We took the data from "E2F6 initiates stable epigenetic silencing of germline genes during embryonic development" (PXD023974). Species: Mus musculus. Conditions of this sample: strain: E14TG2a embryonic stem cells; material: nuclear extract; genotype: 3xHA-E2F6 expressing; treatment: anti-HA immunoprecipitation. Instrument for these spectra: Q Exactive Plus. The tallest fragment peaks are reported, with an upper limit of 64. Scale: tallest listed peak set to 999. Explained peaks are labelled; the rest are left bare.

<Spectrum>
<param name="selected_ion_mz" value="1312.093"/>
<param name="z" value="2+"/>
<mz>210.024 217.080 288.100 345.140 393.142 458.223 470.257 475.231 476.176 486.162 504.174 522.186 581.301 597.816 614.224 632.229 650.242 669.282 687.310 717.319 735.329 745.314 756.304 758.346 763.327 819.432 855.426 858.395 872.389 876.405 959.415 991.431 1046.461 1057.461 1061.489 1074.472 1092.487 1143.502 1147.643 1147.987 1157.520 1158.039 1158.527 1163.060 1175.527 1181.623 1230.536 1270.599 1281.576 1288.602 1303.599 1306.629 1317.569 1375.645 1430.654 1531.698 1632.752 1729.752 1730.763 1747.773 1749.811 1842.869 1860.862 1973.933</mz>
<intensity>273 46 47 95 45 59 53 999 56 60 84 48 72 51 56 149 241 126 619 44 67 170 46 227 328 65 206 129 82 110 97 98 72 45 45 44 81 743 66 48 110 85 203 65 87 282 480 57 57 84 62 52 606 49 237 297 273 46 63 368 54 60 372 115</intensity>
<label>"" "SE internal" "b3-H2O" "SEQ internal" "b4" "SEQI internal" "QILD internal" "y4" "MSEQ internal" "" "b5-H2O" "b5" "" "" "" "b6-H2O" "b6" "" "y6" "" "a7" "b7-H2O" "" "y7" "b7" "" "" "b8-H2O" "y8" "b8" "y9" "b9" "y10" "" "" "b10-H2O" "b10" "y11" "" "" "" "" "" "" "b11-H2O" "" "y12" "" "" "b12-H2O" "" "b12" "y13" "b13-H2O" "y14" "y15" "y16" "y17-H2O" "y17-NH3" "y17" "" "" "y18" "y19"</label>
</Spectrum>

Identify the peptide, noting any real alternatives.
SSMSEQILDTTLSSPSSNAPDPC[Carbamidomethyl]AK (0.99)

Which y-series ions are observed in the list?
y4, y6, y7, y8, y9, y10, y11, y12, y13, y14, y15, y16, y17, y18 and y19.

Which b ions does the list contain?
b4, b5, b6, b7, b8, b9, b10 and b12.

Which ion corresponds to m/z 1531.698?
The ion y15 gives the peak at m/z 1531.698; it corresponds to the last 15 residues (TLSSPSSNAPDPCAK), charge 1+.

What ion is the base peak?
What appears at m/z 475.231 is y4, namely the last 4 residues (PCAK), charge 1+.